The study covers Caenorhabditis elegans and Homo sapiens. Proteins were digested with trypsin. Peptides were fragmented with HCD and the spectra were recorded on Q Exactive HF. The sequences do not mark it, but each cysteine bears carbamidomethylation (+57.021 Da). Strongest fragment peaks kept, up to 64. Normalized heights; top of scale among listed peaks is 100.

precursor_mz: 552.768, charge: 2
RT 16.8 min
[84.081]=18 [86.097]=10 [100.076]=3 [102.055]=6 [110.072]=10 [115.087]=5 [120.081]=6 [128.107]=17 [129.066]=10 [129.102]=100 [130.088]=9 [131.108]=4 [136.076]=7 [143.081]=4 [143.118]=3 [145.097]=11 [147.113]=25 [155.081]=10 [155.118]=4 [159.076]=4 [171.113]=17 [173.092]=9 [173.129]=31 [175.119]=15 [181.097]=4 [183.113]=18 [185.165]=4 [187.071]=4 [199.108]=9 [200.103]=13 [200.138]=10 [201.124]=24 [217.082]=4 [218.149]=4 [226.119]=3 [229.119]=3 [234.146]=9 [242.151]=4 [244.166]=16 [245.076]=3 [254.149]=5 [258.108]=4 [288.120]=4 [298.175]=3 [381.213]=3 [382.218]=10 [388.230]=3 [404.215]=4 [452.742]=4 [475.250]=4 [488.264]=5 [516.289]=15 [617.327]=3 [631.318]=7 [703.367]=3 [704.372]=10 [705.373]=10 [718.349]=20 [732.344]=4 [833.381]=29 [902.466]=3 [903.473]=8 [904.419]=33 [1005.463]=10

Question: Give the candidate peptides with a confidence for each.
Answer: VTADSDQNVR
Probability correct: 99%
Next best: none close

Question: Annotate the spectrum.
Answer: 175.119 y1 +R | 388.230 y3 +NV | 516.289 y4 +Q | 631.318 y5 +D | 718.349 y6 +S | 833.381 y7 +D | 904.419 y8 +A | 1005.463 y9 +T | 201.124 b2 +VT | 183.113 b2-H2O | 254.149 b3-H2O | 173.129 a2 | 244.166 a3 | 288.120 internal-TAD

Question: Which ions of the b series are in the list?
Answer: b2.